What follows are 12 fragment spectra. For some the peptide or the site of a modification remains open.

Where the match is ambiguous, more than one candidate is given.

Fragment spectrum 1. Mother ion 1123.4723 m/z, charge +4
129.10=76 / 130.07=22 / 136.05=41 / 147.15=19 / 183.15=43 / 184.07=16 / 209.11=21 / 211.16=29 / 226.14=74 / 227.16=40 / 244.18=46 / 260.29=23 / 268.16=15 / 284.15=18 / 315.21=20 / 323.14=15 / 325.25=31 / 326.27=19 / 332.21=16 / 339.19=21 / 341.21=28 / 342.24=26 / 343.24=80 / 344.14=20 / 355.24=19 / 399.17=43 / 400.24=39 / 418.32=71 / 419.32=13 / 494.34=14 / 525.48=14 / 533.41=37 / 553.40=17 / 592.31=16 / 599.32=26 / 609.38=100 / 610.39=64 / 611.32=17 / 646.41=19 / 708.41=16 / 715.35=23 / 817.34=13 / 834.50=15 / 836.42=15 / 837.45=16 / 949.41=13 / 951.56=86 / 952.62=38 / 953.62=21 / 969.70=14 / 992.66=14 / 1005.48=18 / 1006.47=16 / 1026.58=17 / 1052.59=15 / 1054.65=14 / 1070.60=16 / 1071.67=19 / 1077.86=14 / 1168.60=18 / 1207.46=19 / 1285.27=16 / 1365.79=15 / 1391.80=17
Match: unassigned

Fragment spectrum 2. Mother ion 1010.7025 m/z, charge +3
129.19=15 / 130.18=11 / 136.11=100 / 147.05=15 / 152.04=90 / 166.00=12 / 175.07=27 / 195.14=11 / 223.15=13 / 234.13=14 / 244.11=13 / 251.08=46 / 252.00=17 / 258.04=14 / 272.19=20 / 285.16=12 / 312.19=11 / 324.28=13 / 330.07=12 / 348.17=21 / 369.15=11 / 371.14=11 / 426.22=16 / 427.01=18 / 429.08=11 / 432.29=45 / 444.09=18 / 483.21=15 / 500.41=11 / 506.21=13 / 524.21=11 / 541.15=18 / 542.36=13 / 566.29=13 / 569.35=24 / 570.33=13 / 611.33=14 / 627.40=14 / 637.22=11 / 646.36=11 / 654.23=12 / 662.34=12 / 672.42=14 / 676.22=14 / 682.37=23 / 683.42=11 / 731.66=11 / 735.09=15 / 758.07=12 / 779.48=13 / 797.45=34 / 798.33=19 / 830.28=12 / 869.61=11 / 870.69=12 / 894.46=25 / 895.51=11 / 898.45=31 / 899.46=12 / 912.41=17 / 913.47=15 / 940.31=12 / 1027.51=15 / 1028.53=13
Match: unidentified

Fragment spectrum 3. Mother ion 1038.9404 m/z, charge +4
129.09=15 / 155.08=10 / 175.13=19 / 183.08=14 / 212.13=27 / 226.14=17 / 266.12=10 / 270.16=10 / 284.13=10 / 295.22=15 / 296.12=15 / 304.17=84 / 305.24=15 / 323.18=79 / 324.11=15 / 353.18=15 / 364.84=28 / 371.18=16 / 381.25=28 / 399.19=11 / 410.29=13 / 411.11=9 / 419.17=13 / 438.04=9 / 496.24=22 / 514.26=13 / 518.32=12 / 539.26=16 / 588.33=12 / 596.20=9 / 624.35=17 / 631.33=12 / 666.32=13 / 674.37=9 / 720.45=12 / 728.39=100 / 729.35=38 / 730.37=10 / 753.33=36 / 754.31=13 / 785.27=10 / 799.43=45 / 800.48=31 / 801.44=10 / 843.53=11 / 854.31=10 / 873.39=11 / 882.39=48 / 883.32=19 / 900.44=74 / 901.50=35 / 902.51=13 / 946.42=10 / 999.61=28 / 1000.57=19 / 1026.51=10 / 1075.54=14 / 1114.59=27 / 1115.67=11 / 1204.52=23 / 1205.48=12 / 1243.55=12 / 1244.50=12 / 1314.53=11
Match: no confident match

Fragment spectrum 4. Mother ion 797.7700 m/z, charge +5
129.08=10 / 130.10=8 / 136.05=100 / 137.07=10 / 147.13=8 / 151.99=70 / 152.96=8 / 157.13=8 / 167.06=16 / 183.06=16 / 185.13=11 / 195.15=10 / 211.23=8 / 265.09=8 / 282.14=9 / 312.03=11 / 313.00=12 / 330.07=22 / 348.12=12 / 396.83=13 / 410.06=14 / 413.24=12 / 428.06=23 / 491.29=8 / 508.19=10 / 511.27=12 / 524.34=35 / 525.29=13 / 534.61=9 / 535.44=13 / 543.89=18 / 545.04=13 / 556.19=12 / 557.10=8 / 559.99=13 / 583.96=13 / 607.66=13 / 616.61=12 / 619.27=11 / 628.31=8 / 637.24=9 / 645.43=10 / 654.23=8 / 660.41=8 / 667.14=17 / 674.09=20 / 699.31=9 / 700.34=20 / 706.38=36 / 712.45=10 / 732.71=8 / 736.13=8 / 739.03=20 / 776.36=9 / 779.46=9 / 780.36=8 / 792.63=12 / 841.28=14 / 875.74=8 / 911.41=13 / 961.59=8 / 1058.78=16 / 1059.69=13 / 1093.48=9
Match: IAKT(ph)PS(ph)PPEEPSPLPS(ph)PTAS(ph)PNHTLAPASPAPVRPR
Est. probability: 0.45
Could also be: IAKTPS(ph)PPEEPS(ph)PLPS(ph)PTAS(ph)PNHTLAPASPAPVRPR (confidence 0.20); IAKT(ph)PS(ph)PPEEPS(ph)PLPSPTAS(ph)PNHTLAPASPAPVRPR (confidence 0.15); IAKT(ph)PSPPEEPS(ph)PLPS(ph)PTAS(ph)PNHTLAPASPAPVRPR (confidence 0.10)
Ion assignments for the first candidate:
* 167.06 = b2-H2O
* 185.13 = b2
* 396.83 = y7^2
* 524.34 = y10^2
* 559.99 = y11^2
* 616.61 = y12^2
* 654.23 = b11^2
* 660.41 = b6-H3PO4
* 667.14 = y13^2
* 706.38 = y20^3
* 792.63 = y7 or y15^2
* 875.74 = y17-H3PO4^2
* 961.59 = y19-H3PO4^2

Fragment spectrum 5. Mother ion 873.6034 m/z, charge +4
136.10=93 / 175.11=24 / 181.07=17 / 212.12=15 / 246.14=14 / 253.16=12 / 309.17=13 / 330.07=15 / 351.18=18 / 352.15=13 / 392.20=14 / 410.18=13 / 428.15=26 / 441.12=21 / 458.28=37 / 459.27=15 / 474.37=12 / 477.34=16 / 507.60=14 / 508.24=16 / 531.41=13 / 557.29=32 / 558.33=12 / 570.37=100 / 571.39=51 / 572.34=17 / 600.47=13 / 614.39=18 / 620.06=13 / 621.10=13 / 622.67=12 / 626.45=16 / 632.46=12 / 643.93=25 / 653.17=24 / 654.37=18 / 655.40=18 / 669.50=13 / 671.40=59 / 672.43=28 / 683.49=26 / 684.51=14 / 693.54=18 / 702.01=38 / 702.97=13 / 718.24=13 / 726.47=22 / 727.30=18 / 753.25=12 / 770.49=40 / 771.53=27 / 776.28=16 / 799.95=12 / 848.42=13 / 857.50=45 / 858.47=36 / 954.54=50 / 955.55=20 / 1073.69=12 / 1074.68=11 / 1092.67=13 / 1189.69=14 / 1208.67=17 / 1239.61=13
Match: GT(ph)PVHTPKES(ph)PAGT(ph)PNPT(ph)PPSS(ph)PSVGGVPWR
Est. probability: 0.30
Could also be: GT(ph)PVHT(ph)PKES(ph)PAGT(ph)PNPTPPSS(ph)PSVGGVPWR (confidence 0.15); GT(ph)PVHT(ph)PKESPAGT(ph)PNPT(ph)PPSS(ph)PSVGGVPWR (confidence 0.15); GT(ph)PVHT(ph)PKES(ph)PAGTPNPT(ph)PPSS(ph)PSVGGVPWR (confidence 0.10); other (confidence 0.30)
Ion assignments for the first candidate:
* 175.11 = y1
* 458.28 = y3
* 459.27 = y3+i
* 474.37 = b5-H3PO4
* 557.29 = y4
* 558.33 = y4+i
* 614.39 = y5
* 671.40 = y6
* 672.43 = y6+i
* 702.01 = y13^2
* 770.49 = y7
* 857.50 = y8
* 954.54 = y9
* 955.55 = y9+i
* 1208.67 = y11

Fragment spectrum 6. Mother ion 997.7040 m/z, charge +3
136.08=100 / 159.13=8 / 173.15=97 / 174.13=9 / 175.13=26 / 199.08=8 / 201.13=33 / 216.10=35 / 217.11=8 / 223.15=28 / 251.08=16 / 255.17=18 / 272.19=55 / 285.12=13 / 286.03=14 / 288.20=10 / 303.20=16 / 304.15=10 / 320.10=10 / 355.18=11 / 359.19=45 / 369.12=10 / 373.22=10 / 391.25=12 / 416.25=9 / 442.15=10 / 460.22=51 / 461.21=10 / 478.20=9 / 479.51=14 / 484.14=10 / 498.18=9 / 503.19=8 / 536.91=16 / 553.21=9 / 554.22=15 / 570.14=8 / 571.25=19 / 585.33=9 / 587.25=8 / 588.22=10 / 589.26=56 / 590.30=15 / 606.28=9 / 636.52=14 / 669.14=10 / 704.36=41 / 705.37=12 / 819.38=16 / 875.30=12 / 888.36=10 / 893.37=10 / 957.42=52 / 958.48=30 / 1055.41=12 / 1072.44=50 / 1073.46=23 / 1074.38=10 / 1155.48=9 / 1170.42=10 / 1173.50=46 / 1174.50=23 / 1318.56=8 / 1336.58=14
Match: no confident match

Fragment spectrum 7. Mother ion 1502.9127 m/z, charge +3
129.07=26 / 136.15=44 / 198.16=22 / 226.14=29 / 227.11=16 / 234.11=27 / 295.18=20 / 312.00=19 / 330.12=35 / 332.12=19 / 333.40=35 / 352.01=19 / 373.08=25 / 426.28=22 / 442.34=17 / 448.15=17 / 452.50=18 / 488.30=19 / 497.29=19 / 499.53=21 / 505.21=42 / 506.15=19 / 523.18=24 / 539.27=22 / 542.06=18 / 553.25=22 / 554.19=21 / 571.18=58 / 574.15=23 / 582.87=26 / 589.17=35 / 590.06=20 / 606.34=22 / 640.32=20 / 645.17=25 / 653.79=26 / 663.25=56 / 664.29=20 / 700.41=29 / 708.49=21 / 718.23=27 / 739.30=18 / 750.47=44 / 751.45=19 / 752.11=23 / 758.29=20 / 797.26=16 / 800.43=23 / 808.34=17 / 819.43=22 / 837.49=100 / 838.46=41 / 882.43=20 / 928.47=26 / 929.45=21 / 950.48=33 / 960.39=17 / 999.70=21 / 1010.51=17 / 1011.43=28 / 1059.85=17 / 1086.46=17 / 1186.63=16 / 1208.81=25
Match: no reliable match

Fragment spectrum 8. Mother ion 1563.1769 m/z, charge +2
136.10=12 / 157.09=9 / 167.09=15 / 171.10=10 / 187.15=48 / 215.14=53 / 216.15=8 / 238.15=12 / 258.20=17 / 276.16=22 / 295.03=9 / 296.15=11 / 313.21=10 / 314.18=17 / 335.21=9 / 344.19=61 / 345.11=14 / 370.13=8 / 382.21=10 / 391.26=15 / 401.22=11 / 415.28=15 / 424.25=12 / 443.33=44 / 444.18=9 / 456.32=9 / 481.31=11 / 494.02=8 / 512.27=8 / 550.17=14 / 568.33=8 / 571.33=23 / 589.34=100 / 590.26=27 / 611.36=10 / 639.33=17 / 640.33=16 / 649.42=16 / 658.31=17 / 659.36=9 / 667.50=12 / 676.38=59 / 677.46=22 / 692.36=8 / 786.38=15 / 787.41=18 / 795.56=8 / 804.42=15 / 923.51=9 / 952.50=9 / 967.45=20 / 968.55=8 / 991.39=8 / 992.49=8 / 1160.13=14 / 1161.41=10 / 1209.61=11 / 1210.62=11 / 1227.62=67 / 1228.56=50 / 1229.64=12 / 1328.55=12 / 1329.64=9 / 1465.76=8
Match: TLEVVS(ph)PSQS(ph)VTGSAGHTPYYQSPTDEK
Est. probability: 0.15
Could also be: TLEVVS(ph)PSQSVTGS(ph)AGHTPYYQSPTDEK (confidence 0.15); TLEVVS(ph)PSQSVTGSAGHT(ph)PYYQSPTDEK (confidence 0.10); TLEVVS(ph)PSQSVT(ph)GSAGHTPYYQSPTDEK (confidence 0.10); other (confidence 0.50)
Ion assignments for the first candidate:
* 136.10 = imm. Y
* 187.15 = a2
* 215.14 = b2
* 258.20 = y2-H2O
* 276.16 = y2
* 344.19 = b3
* 391.26 = y3
* 415.28 = a4
* 443.33 = b4
* 444.18 = b4+i
* 571.33 = y5-H2O
* 589.34 = y5
* 590.26 = y5+i
* 611.36 = b6-H3PO4
* 658.31 = y6-H2O
* 676.38 = y6
* 677.46 = y6+i
* 786.38 = y7-H2O
* 787.41 = y7-NH3
* 795.56 = b8-H3PO4
* 804.42 = y7
* 923.51 = b9-H3PO4
* 967.45 = y8
* 968.55 = y8+i
* 1160.13 = y22-H3PO4^2
* 1210.62 = y10-NH3
* 1227.62 = y10
* 1228.56 = y10+i
* 1328.55 = y11
* 1329.64 = y11+i
* 1465.76 = y12

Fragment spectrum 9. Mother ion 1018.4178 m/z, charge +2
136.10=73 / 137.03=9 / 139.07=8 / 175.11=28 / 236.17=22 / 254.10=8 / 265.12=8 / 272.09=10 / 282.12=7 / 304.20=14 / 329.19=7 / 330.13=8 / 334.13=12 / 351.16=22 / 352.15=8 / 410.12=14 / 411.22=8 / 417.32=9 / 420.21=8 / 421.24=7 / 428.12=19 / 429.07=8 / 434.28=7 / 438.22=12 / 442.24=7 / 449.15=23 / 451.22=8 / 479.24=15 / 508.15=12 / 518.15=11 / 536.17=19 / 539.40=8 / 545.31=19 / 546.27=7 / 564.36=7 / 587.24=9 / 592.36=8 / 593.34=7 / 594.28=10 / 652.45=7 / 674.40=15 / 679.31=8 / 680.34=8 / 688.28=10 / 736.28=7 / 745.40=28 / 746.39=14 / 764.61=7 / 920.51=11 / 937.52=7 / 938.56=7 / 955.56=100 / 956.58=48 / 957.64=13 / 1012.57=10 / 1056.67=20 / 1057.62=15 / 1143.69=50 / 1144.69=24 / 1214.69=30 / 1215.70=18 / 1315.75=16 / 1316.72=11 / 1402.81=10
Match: S(ph)PSDS(ph)STASTPIAEQIER
Est. probability: 0.55
Could also be: S(ph)PS(ph)DSSTASTPIAEQIER (confidence 0.35); S(ph)PSDSS(ph)TASTPIAEQIER (confidence 0.05)
Ion assignments for the first candidate:
* 175.11 = y1
* 254.10 = b3-H3PO4
* 265.12 = b2
* 304.20 = y2
* 334.13 = b3-H2O
* 352.15 = b3
* 417.32 = y3
* 449.15 = b4-H2O
* 536.17 = b5-H3PO4
* 545.31 = y4
* 546.27 = y4+i
* 674.40 = y5
* 736.28 = y14-H3PO4^2
* 745.40 = y6
* 746.39 = y6+i
* 937.52 = y8-H2O
* 955.56 = y8
* 956.58 = y8+i
* 1056.67 = y9
* 1057.62 = y9+i
* 1143.69 = y10
* 1144.69 = y10+i
* 1214.69 = y11
* 1215.70 = y11+i
* 1315.75 = y12
* 1316.72 = y12+i
* 1402.81 = y13

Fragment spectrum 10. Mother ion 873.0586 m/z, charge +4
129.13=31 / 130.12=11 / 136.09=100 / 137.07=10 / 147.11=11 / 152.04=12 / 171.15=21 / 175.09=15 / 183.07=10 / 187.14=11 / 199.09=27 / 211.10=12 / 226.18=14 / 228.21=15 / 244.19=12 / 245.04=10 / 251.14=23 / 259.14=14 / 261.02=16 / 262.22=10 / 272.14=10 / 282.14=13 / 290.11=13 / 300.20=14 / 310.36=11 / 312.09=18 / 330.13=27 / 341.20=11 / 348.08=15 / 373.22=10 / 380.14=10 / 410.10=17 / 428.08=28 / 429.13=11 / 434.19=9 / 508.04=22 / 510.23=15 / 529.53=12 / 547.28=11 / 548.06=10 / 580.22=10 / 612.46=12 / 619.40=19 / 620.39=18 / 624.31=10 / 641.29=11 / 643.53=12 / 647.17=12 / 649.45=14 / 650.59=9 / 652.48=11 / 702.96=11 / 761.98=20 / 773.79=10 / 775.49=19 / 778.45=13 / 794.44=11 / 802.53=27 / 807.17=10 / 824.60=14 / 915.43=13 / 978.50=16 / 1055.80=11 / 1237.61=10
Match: no confident match

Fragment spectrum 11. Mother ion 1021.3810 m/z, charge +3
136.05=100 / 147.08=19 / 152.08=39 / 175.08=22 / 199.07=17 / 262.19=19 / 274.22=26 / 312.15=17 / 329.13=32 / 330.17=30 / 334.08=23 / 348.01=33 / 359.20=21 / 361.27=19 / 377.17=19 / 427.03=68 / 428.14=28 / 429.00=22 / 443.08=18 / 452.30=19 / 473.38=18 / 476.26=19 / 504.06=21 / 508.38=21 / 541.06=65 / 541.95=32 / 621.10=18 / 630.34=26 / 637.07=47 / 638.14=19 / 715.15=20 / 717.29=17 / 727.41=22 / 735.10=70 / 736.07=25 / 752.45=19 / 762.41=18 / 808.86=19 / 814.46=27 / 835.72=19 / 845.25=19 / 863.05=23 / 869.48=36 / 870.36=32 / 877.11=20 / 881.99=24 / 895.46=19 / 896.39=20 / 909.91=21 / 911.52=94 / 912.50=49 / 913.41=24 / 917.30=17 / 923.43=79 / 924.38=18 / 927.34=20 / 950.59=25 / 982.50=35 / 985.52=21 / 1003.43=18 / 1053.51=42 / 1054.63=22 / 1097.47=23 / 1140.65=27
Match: no peptide assigned

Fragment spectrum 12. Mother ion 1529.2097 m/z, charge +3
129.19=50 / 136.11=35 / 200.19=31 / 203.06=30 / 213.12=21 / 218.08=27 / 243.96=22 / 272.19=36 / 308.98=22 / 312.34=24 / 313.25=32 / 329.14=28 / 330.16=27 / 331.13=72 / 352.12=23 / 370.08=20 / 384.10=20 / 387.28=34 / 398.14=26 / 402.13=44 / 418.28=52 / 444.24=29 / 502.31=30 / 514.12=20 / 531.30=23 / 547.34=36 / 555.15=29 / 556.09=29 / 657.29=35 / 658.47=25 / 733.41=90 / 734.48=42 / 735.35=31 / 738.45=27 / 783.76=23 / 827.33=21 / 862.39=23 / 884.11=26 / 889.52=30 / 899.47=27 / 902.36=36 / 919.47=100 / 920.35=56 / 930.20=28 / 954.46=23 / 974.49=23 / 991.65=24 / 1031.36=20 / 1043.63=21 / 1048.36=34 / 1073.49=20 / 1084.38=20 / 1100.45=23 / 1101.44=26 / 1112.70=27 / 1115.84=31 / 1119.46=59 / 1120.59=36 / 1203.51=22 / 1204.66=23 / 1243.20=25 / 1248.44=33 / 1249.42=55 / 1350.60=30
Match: no reliable match

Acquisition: The sample under study is from Mus musculus. MS/MS acquired on Orbitrap Fusion Lumos. Fragment m/z values are accurate only to about 0.5.